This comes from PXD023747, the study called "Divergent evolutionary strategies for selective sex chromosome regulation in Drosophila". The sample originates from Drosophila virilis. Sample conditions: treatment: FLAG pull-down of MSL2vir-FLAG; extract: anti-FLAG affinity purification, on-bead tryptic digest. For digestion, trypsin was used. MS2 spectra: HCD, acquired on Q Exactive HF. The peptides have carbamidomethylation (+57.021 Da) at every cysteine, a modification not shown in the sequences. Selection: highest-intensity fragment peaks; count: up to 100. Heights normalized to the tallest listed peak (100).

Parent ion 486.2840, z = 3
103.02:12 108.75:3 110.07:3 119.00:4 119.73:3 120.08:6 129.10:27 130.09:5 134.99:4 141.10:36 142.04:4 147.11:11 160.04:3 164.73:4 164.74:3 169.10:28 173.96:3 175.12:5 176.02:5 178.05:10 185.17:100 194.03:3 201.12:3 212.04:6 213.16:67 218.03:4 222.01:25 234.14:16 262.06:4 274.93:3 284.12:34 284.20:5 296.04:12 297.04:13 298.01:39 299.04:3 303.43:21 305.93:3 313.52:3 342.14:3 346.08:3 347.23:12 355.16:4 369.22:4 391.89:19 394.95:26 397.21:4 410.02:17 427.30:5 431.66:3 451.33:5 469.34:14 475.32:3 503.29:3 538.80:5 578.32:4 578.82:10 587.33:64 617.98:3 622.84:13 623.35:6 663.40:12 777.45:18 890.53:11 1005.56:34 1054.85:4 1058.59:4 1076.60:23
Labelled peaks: 147.11 is y1, 234.14 is y2, 347.23 is y3, 475.32 is y4, 663.40 is y6, 777.45 is y7, 890.53 is y8, 1005.56 is y9, 503.29 is y9^2+, 1076.60 is y10, 538.80 is y10^2+, 587.33 is y11^2+, 391.89 is y11^3+, 622.84 is y12^2+, 213.16 is b2, 284.20 is b3, 129.10 is y1-H2O, 130.09 is y1-NH3, 1058.59 is y10-H2O, 578.32 is y11-H2O^2+, 578.82 is y11-NH3^2+, 185.17 is a2, 141.10 is AP-CO internal, 169.10 is AP internal, 201.12 is LS internal, 284.12 is PAD internal, 355.16 is APAD internal, 397.21 is PADL internal
Peptide candidates:
  VLAPADLNSTKLSK | confident
Elemental formula: C64H113N17O21
Error: +0.3 ppm
Backbone bonds with an ion: 11 of 13
Protein: CAF17 C-terminal domain-containing protein (Dvir\GJ23197, B4M005)
Organism: Drosophila virilis